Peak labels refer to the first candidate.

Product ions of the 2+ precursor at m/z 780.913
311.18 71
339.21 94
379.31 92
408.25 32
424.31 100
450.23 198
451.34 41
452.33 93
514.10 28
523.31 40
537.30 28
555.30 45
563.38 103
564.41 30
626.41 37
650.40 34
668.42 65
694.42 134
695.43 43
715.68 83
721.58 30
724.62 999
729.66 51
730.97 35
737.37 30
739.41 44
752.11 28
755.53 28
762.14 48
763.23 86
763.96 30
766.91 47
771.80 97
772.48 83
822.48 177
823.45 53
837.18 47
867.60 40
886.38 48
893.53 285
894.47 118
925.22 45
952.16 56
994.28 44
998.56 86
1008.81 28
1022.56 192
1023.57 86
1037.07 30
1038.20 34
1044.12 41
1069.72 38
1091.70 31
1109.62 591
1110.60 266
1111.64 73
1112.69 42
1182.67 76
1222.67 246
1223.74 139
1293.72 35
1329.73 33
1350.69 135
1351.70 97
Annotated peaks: 724.62 [y14^2], 1109.62 [y10], 893.53 [y8], 1110.60 [y10 M+1], 1222.67 [y11], 450.23 [y4], 1022.56 [y9], 822.48 [y7], 1223.74 [y11 M+1], 1350.69 [y13], 694.42 [y6], 894.47 [y8 M+1], 563.38 [y5], 424.31 [a5], 1351.70 [y13 M+1], 771.80 [precursor-H2O^2], 339.21 [b4], 452.33 [b5], 379.31 [y3], 998.56 [b10], 1023.57 [y9 M+1], 1182.67 [b12], 1111.64 [b11], 311.18 [a4], 668.42 [b7], 823.45 [y7 M+1], 555.30 [y10^2], 739.41 [b8], 695.43 [y6 M+1], 1112.69 [b11 M+1], 451.34 [y4 M+1], 867.60 [b9], 1293.72 [y12], 650.40 [b7-H2O], 1329.73 [b13], 564.41 [y5 M+1]
Match: LPGALSEAQMLAFGR
Reliability: 0.99
Chemical formula: C69H113N19O20S
Explained intensity: 81%
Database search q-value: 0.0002
Observed mass: 1559.811 Da

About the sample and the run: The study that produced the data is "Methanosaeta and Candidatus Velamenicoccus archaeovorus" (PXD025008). Digest: trypsin. The measurements used LTQ Orbitrap Velos as the mass spectrometer and CID for fragmentation. Expect fragment mass errors of up to 0.5 m/z.